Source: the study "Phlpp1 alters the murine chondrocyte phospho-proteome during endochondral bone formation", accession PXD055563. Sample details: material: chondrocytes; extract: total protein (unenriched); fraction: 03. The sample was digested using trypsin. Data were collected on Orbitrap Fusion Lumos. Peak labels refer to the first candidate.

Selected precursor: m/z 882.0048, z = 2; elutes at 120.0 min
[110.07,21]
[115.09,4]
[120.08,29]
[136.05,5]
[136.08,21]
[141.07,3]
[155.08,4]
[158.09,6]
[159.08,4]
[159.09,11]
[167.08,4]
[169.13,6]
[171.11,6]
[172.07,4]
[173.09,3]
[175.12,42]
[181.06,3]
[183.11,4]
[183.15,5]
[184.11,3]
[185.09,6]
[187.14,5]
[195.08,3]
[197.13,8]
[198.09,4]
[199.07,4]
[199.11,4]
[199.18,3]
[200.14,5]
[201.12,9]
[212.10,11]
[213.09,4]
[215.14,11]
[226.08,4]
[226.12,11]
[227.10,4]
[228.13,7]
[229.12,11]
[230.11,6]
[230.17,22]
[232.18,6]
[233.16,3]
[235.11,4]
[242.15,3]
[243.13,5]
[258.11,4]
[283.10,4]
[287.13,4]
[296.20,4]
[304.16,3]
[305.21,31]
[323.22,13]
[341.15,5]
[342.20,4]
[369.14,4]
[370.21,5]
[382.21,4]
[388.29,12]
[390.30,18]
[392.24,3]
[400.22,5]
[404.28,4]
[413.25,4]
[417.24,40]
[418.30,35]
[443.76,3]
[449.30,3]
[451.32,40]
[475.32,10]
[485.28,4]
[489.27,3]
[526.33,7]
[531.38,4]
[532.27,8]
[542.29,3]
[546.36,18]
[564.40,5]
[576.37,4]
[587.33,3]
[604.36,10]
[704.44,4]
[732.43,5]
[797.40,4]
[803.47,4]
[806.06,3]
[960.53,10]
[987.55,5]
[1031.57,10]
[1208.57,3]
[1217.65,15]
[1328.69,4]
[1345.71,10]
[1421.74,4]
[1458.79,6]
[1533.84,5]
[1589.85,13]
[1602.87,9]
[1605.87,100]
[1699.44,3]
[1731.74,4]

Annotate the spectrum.
y1+ +R	175.12
y2+ +E	304.16
y3+ +I	417.24
y4+ +D	532.27
y8+	960.53
y9+ +A	1031.57
y10+ +W	1217.65
y11+ +Q	1345.71
b1+ +[TMTpro]-L	418.30
b2+ +Q	546.36
b3+ +W	732.43
b4+ +A	803.47
y1-NH3+	158.09
y2-NH3+	287.13
y3-NH3+	400.22
y11-NH3+	1328.69
b6-H2O+	987.55
a1+	390.30
a3+	704.44
internal-ILD	342.20
W immonium	159.09
intact tag	305.21

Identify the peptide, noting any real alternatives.
* [TMTpro]-LQWATTILDIER | confident

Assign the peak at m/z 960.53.
The ion y8+ gives the peak at m/z 960.53; it corresponds to the last 8 residues (TTILDIER), charge 1+.

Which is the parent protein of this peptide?
Transient receptor potential cation channel subfamily V member 4 (Trpv4, Q9EPK8), residues 735 to 746.

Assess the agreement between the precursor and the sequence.
The calculated value is m/z 882.0048, and the resulting error is 0.0 ppm.